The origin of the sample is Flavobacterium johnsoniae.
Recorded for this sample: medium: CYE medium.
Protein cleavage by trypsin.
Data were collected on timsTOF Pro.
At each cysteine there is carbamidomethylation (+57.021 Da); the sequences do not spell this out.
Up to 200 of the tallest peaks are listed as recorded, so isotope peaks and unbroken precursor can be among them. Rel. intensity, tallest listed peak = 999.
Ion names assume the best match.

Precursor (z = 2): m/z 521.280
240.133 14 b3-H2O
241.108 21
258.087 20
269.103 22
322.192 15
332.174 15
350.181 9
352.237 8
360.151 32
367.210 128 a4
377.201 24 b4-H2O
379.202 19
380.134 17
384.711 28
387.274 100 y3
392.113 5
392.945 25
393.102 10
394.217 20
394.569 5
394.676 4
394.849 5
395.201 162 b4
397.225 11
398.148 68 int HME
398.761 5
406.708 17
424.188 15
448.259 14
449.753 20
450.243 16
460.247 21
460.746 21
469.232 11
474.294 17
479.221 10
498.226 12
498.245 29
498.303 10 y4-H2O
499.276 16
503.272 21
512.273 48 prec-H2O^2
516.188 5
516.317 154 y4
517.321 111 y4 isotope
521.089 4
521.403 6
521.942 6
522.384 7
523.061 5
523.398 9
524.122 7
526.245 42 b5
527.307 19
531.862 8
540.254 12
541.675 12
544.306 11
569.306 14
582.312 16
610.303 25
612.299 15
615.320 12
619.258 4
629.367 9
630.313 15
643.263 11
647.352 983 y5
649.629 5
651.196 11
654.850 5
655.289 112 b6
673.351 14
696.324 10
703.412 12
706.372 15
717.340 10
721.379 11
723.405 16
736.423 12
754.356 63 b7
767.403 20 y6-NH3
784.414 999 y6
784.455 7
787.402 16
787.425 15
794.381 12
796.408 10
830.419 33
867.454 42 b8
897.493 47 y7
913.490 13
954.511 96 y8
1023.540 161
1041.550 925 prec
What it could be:
- SGIHMEVIR: 99%
Chemical formula: C44H76N14O13S
Calculated mass: 1040.5437 Da
Matched intensity: 78%
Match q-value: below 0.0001